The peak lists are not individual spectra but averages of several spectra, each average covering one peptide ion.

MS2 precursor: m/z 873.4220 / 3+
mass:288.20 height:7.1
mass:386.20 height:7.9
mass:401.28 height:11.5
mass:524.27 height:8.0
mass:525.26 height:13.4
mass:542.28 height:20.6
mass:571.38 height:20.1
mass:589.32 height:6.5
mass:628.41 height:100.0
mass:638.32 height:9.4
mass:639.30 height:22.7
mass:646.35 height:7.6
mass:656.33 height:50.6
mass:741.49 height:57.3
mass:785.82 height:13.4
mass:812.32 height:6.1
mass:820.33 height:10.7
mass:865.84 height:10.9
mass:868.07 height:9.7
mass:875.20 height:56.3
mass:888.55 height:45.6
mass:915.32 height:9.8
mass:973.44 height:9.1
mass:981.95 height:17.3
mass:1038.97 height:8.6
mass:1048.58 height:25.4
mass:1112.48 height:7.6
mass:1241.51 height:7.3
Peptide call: IGNTGVNPDDEESNQC[Carbamidomethyl]FLGGLIIR
Chance of being right: 99%
Formula: C110H176N32O40S
Share of listed intensity explained: 77%
Fragment assignments: 628.41: y6+, 741.49: y7+, 656.33: b7+, 888.55: y8+, 1048.58: y9+, 639.30: b7-NH3+, 542.28: b6+, 571.38: y5+, 981.95: y17++, 525.26: b6-NH3+, 401.28: y3+, 638.32: b7-H2O+, 973.44: y17-NH3++, 1038.97: y18++, 524.27: b6-H2O+, 386.20: b4+, 1112.48: b11+, 1241.51: b12+, 288.20: y2+

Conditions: The biological source of the sample is Zea mays. Dissociation method: CID.